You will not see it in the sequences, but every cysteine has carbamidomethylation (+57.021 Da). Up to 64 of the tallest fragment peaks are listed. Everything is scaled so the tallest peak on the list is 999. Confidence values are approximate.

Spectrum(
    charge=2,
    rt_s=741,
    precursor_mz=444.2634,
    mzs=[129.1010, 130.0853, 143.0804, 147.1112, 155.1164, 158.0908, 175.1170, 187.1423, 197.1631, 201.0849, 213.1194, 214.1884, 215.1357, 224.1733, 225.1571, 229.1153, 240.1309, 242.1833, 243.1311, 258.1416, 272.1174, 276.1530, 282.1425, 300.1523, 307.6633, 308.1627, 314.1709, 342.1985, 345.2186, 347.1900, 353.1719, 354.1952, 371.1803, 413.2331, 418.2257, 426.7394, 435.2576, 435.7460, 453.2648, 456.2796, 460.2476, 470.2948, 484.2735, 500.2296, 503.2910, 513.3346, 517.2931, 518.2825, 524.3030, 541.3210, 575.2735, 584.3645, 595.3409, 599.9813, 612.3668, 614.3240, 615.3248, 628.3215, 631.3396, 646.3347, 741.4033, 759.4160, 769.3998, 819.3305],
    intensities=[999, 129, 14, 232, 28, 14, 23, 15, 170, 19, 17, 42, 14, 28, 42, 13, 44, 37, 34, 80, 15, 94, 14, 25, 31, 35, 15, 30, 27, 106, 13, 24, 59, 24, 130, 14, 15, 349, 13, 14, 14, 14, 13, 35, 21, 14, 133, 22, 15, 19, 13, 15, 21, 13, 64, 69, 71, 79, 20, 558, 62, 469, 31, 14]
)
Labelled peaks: y1 +K (147.1112), y2 +E (276.1530), y3 +A (347.1900), y4 +A (418.2257), y5 +V (517.2931), y6 +E (646.3347), y7 +I (759.4160), b2 +KI (242.1833), b4 +EV (470.2948), b6 +AA (612.3668), b7 +E (741.4033), y1-H2O (129.1010), y1-NH3 (130.0853), y2-H2O (258.1416), y6-H2O (628.3215), b2-H2O (224.1733), b2-NH3 (225.1571), b3-NH3 (354.1952), b4-NH3 (453.2648), b5-NH3 (524.3030), b6-NH3 (595.3409), a2 (214.1884), p-H2O++ (435.2576), p-NH3++ (435.7460), internal AA (143.0804), internal AE (201.0849), internal IE-CO (215.1357), internal EV (229.1153), internal IE (243.1311), internal EVA-H2O (282.1425), internal EVA (300.1523), internal IEV (342.1985), internal IEVA (413.2331)
Match: KIEVAAEK
Certainty: 99%
Elemental formula: C39H70N10O13; Theoretical neutral mass: 886.5124 Da; Precursor mass error: -0.2 ppm; Intensity explained: 81%; Cleavages seen: 7 of 7; Precursor neutral mass: 886.512 Da

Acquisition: Enzyme: trypsin. The mass spectrometer used was Orbitrap Exploris 480, with HCD as the fragmentation method.